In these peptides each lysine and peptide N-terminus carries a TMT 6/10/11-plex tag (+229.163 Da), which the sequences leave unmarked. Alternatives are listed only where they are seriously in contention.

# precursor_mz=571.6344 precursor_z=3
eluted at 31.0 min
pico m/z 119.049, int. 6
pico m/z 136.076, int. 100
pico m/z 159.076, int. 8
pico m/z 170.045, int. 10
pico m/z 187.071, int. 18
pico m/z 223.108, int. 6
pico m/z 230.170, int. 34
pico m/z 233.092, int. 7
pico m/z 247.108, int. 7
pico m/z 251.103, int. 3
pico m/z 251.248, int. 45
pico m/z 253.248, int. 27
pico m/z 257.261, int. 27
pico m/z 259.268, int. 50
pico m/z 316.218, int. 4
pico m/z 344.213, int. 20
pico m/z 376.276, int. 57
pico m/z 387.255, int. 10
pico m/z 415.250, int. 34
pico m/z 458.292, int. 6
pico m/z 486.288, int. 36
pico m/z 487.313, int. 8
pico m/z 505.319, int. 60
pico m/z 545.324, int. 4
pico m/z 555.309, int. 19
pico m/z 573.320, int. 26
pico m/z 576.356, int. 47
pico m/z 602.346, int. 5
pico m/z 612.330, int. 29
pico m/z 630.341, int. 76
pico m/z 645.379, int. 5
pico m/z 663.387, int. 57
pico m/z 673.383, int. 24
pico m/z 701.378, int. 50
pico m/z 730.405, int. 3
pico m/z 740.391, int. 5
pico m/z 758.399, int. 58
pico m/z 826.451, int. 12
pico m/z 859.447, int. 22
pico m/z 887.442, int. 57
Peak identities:
ion	m/z
y1	376.276
y2	505.319
y3	576.356
y4	663.387
y5	826.451
b1	344.213
b2	415.250
b3	486.288
b4	573.320
b5	630.341
b6	701.378
b7	758.399
b8	887.442
y4-18	645.379
b4-18	555.309
b5-18	612.330
b7-18	740.391
a1	316.218
a2	387.255
a3	458.292
a4	545.324
a5	602.346
a6	673.383
a7	730.405
a8	859.447
int. AS	159.076
int. GE	187.071
int. YS-28	223.108
int. YS-18	233.092
int. YS	251.103
immonium Y	136.076
whole tag	230.170
Shortlist:
1. NAASGAGEYSAEK (0.99)
PTMs: only the fixed ones; Chemical formula: C67[13C]8H119N17[15N]2O26; Monoisotopic mass: 1711.8783 Da; Precursor error: +1.8 ppm; Observed mass: 1711.881 Da

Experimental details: The biological source of the sample is Lathyrus oleraceus subsp. oleraceus. Digestion of the proteins employed trypsin. Note that the instrument was Q Exactive.